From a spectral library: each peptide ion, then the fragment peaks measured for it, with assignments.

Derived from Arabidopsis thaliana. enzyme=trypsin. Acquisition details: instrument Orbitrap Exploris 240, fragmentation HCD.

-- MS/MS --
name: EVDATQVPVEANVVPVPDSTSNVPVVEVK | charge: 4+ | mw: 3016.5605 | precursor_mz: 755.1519
{120.081, 660}
{129.103, 200} [y1-H2O]
{136.076, 350}
{147.113, 312} [y1]
{159.092, 188}
{169.134, 626}
{173.129, 107}
{175.120, 191}
{183.114, 112}
{185.093, 109}
{187.071, 111}
{197.129, 545}
{201.124, 461} [a2]
{211.108, 103} [b2-H2O]
{213.088, 194}
{215.140, 161}
{218.151, 116}
{226.584, 222}
{229.119, 214} [b2]
{243.136, 109}
{246.183, 188} [y2]
{263.104, 142}
{296.199, 143} [internal VPV]
{303.181, 106}
{326.133, 104} [b3-H2O]
{326.174, 116} [internal PVE]
{334.177, 130}
{335.713, 105} [y6²⁺]
{375.226, 122} [y3]
{383.158, 118}
{425.243, 138} [internal VPVE]
{474.288, 134} [y4]
{498.228, 101} [b5-H2O]
{511.253, 269} [internal PVEAN]
{524.308, 106} [internal PVVEV]
{610.319, 385} [internal PVEANV]
{644.298, 154} [b6]
{670.416, 999} [y6]
{677.352, 129} [y13-NH3²⁺]
{685.865, 587} [y13²⁺]
{688.364, 121}
{691.372, 119}
{701.314, 108}
{709.386, 247}
{725.345, 216} [b7-H2O]
{743.356, 533} [b7]
{769.477, 112} [y7]
{784.427, 179}
{801.440, 126}
{833.458, 133} [y16²⁺]
{883.520, 123} [y8]
{885.388, 177}
{888.482, 148}
{889.465, 162}
{897.438, 137}
{908.435, 140}
{938.449, 122}
{1003.508, 163}
{1004.505, 221}
{1139.563, 103} [b11]
{1147.473, 134}
{1253.611, 155} [b12]
{1370.740, 262} [y13]
{1371.716, 118}
Assignment confidence: high